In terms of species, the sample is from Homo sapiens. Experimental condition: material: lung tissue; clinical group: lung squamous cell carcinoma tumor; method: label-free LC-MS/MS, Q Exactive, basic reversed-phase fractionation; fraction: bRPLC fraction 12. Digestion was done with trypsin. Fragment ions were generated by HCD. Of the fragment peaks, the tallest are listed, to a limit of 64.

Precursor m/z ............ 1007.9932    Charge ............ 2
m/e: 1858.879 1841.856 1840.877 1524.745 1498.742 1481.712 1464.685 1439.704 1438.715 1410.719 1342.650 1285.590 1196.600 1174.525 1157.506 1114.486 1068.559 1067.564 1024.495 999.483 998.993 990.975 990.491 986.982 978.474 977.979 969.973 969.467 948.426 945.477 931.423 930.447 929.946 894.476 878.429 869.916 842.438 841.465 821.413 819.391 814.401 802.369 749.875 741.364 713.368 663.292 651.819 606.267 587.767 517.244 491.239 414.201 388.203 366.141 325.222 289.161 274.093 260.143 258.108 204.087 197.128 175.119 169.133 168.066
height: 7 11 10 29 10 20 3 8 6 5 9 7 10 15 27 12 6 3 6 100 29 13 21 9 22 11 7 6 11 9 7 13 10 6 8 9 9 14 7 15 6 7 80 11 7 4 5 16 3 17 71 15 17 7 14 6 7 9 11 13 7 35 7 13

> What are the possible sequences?
MKQEPVKPEEGRDMANR, almost certain

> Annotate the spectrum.
999.483 prec-NH3 2+ | 749.875 y13 2+ | 491.239 y4 | 175.119 y1 | 998.993 prec-H2O 2+ | 1524.745 b13 | 1157.506 y10-NH3 | 1481.712 y13-NH3 | 388.203 b3 | 517.244 b4 | 606.267 y5 | 1174.525 y10 | 819.391 y7 | 841.465 b7 | 325.222 PVK internal | 258.108 QE internal | 741.364 y13-NH3 2+ | 948.426 y8 | 1840.877 b16 | 1196.600 b10 | 1498.742 y13 | 869.916 y15-NH3 2+ | 260.143 b2 | 878.429 y15 2+ | 197.128 PV internal | 802.369 y7-NH3 | 931.423 y8-NH3 | 713.368 b6 | 169.133 PV-CO internal | 1285.590 y11-NH3 | 289.161 y2 | 814.401 y14 2+ | 651.819 y11 2+ | 1067.564 b9 | 587.767 y10 2+

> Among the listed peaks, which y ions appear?
y1, y2, y4, y5, y7, y8, y10, y11, y13, y14 and y15.

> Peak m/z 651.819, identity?
Ion: y11 2+. m/z: 651.819. Corresponds to the last 11 residues (KPEEGRDMANR), charge 2+.

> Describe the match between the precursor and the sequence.
Calculated m/z: 1007.9935; error: -0.3 ppm.

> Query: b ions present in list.
b2, b3, b4, b6, b7, b9, b10, b13 and b16.